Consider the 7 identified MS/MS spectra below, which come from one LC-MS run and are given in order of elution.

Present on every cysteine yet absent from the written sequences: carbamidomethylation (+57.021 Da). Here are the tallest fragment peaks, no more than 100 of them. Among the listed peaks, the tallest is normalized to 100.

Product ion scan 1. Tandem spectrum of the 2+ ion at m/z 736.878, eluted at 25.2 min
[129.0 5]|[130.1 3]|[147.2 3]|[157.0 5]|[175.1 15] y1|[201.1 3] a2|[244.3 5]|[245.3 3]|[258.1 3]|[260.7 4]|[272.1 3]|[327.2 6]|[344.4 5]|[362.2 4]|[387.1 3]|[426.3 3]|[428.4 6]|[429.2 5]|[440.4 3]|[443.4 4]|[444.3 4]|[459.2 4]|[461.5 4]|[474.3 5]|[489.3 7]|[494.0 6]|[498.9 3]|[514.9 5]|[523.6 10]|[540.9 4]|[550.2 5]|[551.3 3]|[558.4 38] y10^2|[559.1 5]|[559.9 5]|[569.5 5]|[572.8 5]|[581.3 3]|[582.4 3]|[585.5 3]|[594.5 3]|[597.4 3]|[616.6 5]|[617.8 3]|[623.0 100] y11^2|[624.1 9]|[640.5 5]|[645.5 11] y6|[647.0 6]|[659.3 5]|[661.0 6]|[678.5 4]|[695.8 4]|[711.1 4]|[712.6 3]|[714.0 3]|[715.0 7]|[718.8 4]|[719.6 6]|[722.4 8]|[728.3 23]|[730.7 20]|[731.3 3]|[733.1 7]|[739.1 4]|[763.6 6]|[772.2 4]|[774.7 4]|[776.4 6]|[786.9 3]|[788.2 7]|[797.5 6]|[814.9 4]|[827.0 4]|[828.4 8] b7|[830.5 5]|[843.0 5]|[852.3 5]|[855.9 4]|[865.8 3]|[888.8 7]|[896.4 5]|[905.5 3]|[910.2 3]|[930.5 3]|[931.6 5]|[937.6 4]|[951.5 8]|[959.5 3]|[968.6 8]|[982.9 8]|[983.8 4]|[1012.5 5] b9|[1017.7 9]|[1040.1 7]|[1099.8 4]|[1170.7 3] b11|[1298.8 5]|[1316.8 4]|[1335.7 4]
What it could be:
1. LDEARNELASAQR (99%)
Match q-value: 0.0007

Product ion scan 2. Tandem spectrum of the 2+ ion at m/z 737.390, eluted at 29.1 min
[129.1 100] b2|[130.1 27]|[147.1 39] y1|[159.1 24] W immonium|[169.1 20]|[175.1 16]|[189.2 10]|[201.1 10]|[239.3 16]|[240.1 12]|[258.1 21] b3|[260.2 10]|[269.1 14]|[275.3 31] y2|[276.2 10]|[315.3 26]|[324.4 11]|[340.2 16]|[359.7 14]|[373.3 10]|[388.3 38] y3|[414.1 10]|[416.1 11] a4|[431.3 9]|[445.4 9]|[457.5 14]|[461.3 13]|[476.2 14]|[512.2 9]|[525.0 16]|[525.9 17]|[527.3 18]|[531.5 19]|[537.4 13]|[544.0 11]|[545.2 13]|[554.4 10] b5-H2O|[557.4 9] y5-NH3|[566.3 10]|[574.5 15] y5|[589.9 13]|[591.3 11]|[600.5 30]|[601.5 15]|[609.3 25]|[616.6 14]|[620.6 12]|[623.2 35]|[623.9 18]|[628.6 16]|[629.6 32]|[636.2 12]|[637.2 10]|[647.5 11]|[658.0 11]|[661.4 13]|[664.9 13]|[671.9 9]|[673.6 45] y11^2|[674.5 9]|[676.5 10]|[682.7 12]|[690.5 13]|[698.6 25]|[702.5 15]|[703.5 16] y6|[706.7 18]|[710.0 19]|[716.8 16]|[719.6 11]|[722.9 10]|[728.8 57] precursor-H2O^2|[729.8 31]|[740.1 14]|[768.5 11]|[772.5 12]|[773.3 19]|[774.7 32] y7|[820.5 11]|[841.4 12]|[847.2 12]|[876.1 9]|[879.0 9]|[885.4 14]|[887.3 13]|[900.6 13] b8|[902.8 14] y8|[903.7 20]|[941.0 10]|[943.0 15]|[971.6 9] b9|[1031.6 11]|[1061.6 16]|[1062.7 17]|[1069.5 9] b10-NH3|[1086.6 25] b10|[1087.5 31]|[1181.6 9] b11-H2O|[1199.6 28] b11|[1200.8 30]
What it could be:
1. AGEWQKAEADLKK (99%)
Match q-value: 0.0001

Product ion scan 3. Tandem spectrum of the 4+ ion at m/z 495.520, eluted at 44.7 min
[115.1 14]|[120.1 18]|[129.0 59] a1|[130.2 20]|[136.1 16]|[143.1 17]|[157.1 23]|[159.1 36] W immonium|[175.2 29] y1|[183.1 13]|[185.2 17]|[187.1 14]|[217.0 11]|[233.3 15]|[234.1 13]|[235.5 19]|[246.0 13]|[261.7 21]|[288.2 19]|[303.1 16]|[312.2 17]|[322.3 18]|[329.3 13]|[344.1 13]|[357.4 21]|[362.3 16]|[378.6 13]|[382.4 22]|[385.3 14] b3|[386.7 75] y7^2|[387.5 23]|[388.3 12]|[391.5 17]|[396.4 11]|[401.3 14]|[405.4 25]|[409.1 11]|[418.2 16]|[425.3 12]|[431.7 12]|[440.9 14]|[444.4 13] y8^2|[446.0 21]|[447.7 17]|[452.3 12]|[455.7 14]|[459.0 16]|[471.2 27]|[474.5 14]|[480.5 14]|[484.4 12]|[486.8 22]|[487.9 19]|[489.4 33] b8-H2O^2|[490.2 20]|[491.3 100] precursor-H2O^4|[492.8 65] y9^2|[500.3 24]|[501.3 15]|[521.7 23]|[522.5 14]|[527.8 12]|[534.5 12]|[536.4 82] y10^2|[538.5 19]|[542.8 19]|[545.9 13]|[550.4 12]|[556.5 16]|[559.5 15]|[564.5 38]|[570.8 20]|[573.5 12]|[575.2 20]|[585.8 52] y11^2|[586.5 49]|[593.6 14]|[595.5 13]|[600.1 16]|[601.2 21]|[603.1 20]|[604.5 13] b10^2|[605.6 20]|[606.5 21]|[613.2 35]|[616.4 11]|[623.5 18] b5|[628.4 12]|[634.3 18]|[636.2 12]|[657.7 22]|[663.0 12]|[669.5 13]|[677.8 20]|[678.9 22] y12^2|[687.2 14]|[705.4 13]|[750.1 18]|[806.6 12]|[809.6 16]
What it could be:
1. RLDHTWVSPDLAGTVRR (99%)
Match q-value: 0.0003

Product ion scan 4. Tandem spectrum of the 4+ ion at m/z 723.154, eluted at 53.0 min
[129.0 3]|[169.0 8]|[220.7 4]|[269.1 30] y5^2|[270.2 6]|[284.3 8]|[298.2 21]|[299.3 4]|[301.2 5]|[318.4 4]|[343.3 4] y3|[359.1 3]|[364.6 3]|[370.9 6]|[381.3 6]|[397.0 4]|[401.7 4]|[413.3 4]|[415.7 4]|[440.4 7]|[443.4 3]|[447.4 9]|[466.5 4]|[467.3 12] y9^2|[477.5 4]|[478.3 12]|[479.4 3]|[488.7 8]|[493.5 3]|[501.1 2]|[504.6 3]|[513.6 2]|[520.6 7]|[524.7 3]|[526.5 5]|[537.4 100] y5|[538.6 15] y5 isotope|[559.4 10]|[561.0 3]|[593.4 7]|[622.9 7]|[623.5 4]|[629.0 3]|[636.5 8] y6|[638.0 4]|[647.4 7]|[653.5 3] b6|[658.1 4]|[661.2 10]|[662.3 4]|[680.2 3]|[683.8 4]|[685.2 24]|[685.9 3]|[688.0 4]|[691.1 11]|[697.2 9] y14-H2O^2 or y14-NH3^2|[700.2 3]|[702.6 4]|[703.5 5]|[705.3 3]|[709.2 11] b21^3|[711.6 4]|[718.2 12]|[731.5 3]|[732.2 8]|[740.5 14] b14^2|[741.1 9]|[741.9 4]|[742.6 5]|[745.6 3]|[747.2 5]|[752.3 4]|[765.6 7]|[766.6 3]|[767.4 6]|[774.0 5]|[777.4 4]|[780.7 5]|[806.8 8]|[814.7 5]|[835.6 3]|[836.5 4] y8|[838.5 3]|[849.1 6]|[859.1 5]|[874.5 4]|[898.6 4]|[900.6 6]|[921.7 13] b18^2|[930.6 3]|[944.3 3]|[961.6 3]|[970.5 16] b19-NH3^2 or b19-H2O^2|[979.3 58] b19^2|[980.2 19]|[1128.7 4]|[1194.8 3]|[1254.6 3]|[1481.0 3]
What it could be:
1. QLQVALKRPSSAVTPPPADPAEVPPPAR (90%)
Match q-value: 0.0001

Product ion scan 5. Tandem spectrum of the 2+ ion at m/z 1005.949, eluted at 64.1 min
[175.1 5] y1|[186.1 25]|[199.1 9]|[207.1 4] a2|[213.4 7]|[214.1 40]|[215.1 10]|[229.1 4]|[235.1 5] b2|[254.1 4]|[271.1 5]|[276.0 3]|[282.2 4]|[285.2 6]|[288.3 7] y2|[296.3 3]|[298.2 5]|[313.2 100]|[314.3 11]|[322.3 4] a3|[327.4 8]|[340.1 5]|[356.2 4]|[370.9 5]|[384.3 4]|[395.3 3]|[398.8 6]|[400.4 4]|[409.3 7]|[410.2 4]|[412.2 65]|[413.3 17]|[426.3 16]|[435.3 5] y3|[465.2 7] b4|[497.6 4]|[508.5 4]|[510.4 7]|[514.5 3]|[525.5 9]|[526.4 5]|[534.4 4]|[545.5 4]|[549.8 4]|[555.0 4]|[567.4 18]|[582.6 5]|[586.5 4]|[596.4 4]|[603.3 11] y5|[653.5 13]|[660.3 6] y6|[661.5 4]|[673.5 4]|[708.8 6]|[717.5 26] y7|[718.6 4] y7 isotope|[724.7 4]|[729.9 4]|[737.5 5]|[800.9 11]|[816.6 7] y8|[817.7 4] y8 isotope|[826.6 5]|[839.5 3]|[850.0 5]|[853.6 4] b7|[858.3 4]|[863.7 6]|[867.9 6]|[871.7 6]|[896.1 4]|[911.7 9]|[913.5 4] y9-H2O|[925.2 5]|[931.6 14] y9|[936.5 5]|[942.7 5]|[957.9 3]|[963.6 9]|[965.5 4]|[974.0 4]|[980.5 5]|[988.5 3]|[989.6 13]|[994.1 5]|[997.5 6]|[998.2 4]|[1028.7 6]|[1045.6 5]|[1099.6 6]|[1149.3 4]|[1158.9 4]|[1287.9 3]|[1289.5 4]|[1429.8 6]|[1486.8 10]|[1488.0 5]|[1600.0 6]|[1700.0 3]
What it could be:
1. AYDDCVENIDVGGPAM[Oxidation]IR (90%)
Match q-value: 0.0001

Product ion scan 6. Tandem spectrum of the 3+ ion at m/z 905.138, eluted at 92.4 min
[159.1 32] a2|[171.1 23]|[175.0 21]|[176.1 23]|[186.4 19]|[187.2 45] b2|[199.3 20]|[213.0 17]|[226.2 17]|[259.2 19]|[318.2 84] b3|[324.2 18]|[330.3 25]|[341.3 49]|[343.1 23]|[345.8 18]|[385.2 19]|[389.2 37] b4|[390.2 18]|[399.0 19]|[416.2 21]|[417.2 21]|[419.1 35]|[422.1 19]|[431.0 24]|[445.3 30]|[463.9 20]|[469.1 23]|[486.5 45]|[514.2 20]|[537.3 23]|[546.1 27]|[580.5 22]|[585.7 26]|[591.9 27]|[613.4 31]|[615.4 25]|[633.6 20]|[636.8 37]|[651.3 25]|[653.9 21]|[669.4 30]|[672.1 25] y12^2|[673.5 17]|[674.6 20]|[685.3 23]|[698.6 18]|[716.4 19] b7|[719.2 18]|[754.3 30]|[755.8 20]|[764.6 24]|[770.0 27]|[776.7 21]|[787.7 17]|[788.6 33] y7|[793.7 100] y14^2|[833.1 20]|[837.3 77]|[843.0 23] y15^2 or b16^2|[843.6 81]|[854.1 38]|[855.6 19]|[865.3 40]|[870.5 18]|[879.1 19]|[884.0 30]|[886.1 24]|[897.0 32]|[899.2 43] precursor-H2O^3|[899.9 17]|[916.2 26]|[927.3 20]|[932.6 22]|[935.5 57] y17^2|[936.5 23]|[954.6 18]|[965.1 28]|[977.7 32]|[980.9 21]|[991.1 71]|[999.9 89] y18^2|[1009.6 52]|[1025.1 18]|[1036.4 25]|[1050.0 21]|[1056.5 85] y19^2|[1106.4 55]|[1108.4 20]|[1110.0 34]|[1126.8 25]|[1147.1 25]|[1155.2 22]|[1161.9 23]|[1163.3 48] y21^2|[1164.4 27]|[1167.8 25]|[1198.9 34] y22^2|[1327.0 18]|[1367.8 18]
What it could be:
1. SVMADVLQNAVNEANQQIVTDKGLR (99%)
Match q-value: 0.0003

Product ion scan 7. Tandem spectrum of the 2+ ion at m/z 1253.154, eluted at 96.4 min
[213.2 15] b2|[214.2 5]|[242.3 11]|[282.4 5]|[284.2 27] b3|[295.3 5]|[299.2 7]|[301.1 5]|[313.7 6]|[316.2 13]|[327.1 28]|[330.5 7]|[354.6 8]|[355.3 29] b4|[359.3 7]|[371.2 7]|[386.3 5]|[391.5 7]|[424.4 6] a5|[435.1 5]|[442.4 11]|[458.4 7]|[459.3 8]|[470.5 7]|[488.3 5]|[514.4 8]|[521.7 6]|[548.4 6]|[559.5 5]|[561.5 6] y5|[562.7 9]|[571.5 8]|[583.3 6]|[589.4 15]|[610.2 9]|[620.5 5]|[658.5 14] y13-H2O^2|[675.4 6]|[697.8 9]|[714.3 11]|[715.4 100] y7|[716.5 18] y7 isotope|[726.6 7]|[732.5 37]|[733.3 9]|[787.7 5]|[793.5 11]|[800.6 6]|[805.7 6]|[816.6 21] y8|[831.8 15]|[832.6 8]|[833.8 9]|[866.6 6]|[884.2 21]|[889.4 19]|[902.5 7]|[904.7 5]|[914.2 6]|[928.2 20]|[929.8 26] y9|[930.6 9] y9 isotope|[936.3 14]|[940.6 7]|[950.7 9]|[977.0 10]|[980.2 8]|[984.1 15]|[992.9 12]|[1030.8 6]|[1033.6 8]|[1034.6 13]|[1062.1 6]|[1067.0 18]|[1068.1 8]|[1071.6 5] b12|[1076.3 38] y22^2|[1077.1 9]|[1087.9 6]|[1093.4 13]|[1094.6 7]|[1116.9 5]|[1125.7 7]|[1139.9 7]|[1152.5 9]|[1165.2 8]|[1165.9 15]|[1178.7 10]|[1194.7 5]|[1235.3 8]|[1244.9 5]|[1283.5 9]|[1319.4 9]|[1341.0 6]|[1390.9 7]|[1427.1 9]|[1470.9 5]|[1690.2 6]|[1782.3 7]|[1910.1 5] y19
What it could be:
1. LVAAPGSEAFAGTAFSVLTPGGDTIR (90%)
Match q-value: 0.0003

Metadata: Sample origin: Methylorubrum extorquens PA1. Sample details: strain: PA1; material: bacterial cells. The protease here was trypsin. Acquisition details: instrument Orbitrap Fusion, fragmentation HCD. The fragment scans are low resolution (about ±0.5 m/z).